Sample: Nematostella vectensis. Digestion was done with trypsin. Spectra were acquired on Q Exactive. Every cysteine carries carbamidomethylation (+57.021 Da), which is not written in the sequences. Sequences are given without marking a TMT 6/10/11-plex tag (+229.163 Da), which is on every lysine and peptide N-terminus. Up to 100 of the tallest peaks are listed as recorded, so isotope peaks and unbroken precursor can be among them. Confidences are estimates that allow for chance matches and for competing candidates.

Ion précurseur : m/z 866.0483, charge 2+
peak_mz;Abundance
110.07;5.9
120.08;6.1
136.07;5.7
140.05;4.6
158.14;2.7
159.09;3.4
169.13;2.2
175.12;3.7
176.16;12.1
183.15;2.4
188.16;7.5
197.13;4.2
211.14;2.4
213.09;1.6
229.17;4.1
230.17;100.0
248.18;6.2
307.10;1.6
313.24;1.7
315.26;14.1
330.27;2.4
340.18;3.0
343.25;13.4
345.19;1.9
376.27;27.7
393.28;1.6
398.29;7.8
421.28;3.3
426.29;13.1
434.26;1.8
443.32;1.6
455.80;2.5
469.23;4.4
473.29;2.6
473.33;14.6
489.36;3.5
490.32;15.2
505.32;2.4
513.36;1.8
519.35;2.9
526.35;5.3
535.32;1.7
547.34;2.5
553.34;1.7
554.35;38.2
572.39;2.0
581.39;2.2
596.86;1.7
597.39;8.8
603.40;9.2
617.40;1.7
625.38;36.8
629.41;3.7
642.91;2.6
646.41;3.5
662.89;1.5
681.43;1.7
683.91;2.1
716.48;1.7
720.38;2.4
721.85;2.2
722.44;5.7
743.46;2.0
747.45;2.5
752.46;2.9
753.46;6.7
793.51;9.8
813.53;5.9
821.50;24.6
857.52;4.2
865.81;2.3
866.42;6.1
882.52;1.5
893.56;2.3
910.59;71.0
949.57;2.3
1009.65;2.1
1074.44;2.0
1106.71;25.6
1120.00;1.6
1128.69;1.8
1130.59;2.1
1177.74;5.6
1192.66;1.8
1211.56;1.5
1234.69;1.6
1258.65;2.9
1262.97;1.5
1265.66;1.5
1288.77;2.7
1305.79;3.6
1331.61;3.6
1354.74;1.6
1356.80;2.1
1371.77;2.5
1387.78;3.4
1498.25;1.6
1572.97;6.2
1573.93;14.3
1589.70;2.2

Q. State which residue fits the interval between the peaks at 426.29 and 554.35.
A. Subtraction gives 128.06, which matches the residue mass of glutamine (Q) (128.06).

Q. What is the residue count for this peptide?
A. Peptide length = 12 residues.

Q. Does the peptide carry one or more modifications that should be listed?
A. Modifications to report: none.

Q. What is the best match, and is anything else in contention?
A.
* PVQAPVPPLLNK, probability 99%

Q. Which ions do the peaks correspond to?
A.
y1	376.27
y2	490.32
y3	603.40
y4	716.48
y5	813.53
y6	910.59
y6^2	455.80
y7	1009.65
y8	1106.71
y9	1177.74
y10	1305.79
b2	426.29
b3	554.35
b4	625.38
b5	722.44
b6	821.50
b9	1128.69
y2-17	473.29
y6-17	893.56
y10-17	1288.77
a2	398.29
a3	526.35
a4	597.39
a6	793.51
prec-17^2	857.52
int(PV-28)	169.13
int(PL-28)	183.15
int(PV)	197.13
int(PL)	211.14
int(PPLL)	421.28
int(PPLLN)	535.32
int(PVPPLL)	617.40
tag ion	230.17

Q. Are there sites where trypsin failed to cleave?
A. There are none.